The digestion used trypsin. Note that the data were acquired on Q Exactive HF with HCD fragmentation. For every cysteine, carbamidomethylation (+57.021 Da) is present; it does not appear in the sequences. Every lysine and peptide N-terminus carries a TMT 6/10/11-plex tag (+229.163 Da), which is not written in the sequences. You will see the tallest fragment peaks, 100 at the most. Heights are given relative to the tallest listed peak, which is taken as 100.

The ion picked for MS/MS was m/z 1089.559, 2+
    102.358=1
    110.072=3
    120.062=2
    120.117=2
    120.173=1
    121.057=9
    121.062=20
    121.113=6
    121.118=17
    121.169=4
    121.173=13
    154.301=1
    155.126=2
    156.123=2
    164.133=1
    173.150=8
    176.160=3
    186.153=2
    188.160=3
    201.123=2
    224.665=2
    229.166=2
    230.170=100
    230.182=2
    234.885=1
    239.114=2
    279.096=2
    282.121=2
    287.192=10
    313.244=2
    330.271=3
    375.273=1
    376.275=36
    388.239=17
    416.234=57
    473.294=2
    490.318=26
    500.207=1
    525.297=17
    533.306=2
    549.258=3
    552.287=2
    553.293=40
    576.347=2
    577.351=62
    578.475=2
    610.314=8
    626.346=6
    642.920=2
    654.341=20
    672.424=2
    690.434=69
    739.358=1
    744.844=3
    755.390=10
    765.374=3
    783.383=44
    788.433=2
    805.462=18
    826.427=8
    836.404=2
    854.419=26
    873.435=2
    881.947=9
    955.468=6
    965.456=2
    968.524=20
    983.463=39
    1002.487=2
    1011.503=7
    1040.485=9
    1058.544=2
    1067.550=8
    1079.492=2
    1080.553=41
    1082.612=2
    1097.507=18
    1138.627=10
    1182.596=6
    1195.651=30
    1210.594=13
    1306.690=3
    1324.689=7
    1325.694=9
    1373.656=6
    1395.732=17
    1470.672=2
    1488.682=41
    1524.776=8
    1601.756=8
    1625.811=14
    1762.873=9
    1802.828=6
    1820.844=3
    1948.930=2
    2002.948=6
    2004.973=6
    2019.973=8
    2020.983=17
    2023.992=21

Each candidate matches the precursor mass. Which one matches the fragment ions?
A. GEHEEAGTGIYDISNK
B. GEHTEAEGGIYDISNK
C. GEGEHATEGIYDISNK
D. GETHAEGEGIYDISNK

Final answer: B, GEHTEAEGGIYDISNK. Tally of matched b and y ions: 22 for A, 30 for B, 21 for C and 24 for D.

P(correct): 0.99
Marked peaks: 110.072 is imm. H, 201.123 is internal-IS, 230.170 is cleaved tag, 239.114 is internal-HT, 279.096 is internal-YD, 287.192 is b1, 376.275 is y1, 388.239 is a2, 416.234 is b2, 473.294 is y2-NH3, 490.318 is y2, 525.297 is a3, 549.258 is b9++, 553.293 is b3, 577.351 is y3, 626.346 is a4, 654.341 is b4, 672.424 is y4-H2O, 690.434 is y4, 744.844 is b12++, 755.390 is a5, 765.374 is b5-H2O, 783.383 is b5, 788.433 is y5-NH3, 805.462 is y5, 826.427 is a6, 836.404 is b6-H2O, 854.419 is b6, 873.435 is y14-NH3++, 881.947 is y14++, 955.468 is a7, 965.456 is b7-H2O, 968.524 is y6, 983.463 is b7, 1040.485 is b8, 1079.492 is b9-H2O, 1080.553 is parent-H2O++, 1097.507 is b9, 1138.627 is y8, 1182.596 is a10, 1195.651 is y9, 1210.594 is b10, 1306.690 is y10-H2O, 1324.689 is y10, 1325.694 is y10 M+1, 1373.656 is b11, 1395.732 is y11, 1470.672 is b12-H2O, 1488.682 is b12, 1524.776 is y12, 1601.756 is b13, 1625.811 is y13, 1762.873 is y14, 1802.828 is b15